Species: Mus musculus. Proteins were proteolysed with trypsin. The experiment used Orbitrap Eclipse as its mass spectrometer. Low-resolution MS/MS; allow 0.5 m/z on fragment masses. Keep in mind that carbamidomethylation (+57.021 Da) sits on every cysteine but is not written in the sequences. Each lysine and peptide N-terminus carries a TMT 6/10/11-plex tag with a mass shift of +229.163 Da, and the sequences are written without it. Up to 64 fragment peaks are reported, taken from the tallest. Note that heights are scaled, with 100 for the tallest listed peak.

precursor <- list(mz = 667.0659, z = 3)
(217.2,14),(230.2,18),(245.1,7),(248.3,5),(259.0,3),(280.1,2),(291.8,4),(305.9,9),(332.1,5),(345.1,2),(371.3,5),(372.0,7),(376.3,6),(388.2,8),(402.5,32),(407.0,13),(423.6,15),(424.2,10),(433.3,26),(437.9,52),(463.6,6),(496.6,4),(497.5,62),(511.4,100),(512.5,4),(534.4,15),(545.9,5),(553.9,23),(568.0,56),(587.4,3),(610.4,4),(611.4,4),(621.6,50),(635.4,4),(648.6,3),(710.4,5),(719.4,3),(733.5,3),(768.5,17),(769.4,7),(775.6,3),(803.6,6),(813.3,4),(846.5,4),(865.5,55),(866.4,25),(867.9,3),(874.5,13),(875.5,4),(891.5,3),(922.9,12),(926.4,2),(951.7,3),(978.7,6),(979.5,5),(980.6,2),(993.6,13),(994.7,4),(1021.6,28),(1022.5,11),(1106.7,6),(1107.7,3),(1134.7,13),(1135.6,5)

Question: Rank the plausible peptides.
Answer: KSEAFLPFSTGK (99%)

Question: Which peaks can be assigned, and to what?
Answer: 376.3 (y1); 433.3 (y2); 217.2 (y2++); 534.4 (y3); 621.6 (y4); 768.5 (y5); 865.5 (y6); 978.7 (y7); 587.4 (b1); 402.5 (b3++); 874.5 (b4); 437.9 (b4++); 1021.6 (b5); 511.4 (b5++); 1134.7 (b6); 568.0 (b6++); 733.5 (b9++); 424.2 (y6-H2O++); 846.5 (a4); 993.6 (a5); 769.4 (y5 M+1); 866.4 (y6 M+1); 875.5 (b4 M+1); 1022.5 (b5 M+1); 1135.6 (b6 M+1)

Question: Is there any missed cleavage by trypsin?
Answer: 1; cleavage was missed after K1.

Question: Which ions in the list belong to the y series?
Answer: y1, y2, y3, y4, y5, y6 and y7.